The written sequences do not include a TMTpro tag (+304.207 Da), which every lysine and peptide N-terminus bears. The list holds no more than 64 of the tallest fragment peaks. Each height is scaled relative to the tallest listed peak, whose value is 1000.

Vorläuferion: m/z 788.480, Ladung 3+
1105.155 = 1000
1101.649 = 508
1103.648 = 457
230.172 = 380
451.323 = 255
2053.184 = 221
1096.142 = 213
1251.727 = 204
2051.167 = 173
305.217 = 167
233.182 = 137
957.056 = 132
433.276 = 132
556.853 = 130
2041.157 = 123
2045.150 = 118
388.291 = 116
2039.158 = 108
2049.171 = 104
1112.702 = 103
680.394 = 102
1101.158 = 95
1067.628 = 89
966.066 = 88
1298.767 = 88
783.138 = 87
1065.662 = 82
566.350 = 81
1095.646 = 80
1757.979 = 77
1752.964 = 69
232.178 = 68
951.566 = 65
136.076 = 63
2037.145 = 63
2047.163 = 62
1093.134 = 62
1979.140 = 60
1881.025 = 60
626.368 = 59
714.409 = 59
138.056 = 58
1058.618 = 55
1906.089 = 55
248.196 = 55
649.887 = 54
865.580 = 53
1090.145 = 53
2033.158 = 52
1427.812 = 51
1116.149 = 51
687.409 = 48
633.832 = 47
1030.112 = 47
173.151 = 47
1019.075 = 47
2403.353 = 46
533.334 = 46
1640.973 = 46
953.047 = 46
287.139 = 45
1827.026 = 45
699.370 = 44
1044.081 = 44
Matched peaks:
451.323 → y1 +K
566.350 → y2 +D
680.394 → y3 +N
1112.702 → y4 +K
556.853 → y4²⁺
1298.767 → y6 +AD
649.887 → y6²⁺
1427.812 → y7 +E
714.409 → y7²⁺
433.276 → b1 +Q
865.580 → b2 +K
1065.662 → b4 +AE
533.334 → b4²⁺
1251.727 → b6 +AD
626.368 → b6²⁺
957.056 → b9²⁺ +KND
305.217 → whole tag
Peptide call: QKAEADKNDK
Conf.: 99%
Monoisotopic mass: 2362.3962 Da
Matched intensity: 24%
Cleavages seen: 8 of 9
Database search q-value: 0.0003
Measured neutral mass: 2362.418 Da
Order taken from the database: A5-D6

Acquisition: Sample from Mus musculus. Recorded for this sample: run type: fraction series; material: hippocampus; fraction: 1. For digestion, trypsin was used. Peptides were fragmented with HCD and the spectra were recorded on Orbitrap Exploris 480.